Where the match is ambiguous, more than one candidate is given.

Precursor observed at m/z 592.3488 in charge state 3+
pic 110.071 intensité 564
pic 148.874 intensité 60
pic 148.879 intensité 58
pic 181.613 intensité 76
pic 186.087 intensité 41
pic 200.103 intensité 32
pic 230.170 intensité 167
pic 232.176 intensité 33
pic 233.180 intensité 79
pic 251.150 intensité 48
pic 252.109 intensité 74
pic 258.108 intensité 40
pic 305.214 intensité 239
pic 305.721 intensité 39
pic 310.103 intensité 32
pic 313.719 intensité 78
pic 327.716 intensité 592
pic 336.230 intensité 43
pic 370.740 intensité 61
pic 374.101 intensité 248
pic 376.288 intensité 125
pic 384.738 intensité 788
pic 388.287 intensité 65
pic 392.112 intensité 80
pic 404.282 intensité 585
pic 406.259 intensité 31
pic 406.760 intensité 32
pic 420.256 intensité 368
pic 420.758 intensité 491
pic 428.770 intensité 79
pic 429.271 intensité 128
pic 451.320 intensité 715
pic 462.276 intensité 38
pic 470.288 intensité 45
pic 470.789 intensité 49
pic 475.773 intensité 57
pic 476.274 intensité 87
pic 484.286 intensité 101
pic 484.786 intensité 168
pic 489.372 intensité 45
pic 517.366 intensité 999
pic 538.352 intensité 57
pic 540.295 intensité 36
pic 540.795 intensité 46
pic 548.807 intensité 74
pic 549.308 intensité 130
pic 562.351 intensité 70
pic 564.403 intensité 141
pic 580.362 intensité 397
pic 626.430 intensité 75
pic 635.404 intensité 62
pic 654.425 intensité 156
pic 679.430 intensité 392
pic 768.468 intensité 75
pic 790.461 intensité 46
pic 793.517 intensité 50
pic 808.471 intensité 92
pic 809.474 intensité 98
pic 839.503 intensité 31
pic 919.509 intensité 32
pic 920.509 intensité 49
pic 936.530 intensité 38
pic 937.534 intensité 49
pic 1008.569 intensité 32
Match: (tmtpro)-VLHNAQEVEK(tmtpro) [high, 99%]
Molecular formula: C66[13C]14H133N17[15N]4O23
Mass error: +0.6 ppm
Backbone bonds with an ion: 9 of 9
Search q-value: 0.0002
Source protein: DNA ligase 3 (LIG3, P49916)
Position in protein: 454-463
Organism: Homo sapiens
Observed mass: 1774.025 Da
Residues whose order the peaks leave open: none
Fragment matches:
  451.320 y1
  580.362 y2
  679.430 y3
  808.471 y4
  936.530 y5
  404.282 b1
  517.366 b2
  654.425 b3
  327.716 b3^2
  768.468 b4
  384.738 b4^2
  839.503 b5
  420.256 b5^2
  484.286 b6^2
  548.807 b7^2
  562.351 y2-H2O
  790.461 y4-H2O
  919.509 y5-NH3
  475.773 b6-NH3^2
  540.295 b7-NH3^2
  376.288 a1
  489.372 a2
  626.430 a3
  186.087 internal-NA
  200.103 internal-AQ
  251.150 internal-LH
  252.109 internal-HN
  258.108 internal-QE
  110.071 H immonium
  305.214 tag ion
  540.795 b7-NH3^2 13C

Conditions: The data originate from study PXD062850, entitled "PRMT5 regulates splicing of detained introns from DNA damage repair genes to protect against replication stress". Material from Homo sapiens was analysed. Sample details: material: Merkel cell carcinoma cells. Proteolysis: trypsin. MS instrument: Orbitrap Eclipse | fragmentation: HCD.